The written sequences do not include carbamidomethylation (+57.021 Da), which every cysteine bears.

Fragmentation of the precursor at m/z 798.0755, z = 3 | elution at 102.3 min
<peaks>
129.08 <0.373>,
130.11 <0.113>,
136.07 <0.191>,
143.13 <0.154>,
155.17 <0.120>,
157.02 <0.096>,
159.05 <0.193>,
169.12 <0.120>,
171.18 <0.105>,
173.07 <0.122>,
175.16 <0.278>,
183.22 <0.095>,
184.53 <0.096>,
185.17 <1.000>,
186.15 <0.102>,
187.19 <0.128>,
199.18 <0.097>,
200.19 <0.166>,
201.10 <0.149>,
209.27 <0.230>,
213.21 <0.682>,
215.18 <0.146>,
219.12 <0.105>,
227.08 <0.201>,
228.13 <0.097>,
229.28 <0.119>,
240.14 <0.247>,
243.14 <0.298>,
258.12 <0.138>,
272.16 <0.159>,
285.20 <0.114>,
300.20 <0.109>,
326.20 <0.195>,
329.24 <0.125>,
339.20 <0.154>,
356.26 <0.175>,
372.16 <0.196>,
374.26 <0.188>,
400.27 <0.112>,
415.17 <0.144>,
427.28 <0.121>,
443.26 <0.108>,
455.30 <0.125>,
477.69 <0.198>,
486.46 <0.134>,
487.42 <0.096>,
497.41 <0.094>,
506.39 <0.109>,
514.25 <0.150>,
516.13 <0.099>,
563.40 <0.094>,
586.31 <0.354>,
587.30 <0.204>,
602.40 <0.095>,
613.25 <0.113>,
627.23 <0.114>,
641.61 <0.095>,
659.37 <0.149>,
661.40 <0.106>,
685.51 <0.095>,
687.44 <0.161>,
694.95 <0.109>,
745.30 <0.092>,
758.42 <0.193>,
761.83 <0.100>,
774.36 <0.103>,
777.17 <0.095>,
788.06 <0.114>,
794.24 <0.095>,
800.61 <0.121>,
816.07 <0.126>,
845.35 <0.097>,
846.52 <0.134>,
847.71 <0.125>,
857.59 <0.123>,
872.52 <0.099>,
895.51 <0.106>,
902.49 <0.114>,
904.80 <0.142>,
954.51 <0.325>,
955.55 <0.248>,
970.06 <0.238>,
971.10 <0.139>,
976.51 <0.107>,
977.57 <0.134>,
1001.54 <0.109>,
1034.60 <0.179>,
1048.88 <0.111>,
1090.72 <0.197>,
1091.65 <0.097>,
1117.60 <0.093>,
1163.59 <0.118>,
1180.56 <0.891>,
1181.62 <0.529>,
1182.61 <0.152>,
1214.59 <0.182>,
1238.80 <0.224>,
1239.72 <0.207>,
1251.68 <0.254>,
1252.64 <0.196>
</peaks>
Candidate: VILEMIASFHAPEPGVDWQPR (prob. 99%)
Precursor mass error: +0.1 ppm | Intensity explained: 36% | Backbone bonds with an ion: 11 of 20 | Protein: Acyl-CoA thioesterase (MSMEI_6047, I7FUC6) | Protein positions: 99-119 | Protein's organism: Mycolicibacterium smegmatis | Measured neutral mass: 2391.205 Da
Identified fragments: imm. W = 159.05; y(1) = 175.16; a(2) = 185.17; b(2) = 213.21; y(2) = 272.16; b(3) = 326.20; y(3) = 400.27; a(4) = 427.28; b(4) = 455.30; y(4) or b(5) = 586.31; y(12)²⁺ = 694.95; b(16)²⁺ = 846.52; b(8) or y(7) = 857.59; y(8) = 954.51; y(8) M+1 = 955.55; y(19)²⁺ = 1090.72; y(10) = 1180.56; y(10) M+1 = 1181.62; y(11) = 1251.68; y(11) M+1 = 1252.64

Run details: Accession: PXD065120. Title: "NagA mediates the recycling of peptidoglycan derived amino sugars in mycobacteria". Biological source: Mycolicibacterium smegmatis. enzyme=trypsin. Source instrument: Orbitrap Fusion. Low-resolution MS/MS; allow 0.5 m/z on fragment masses.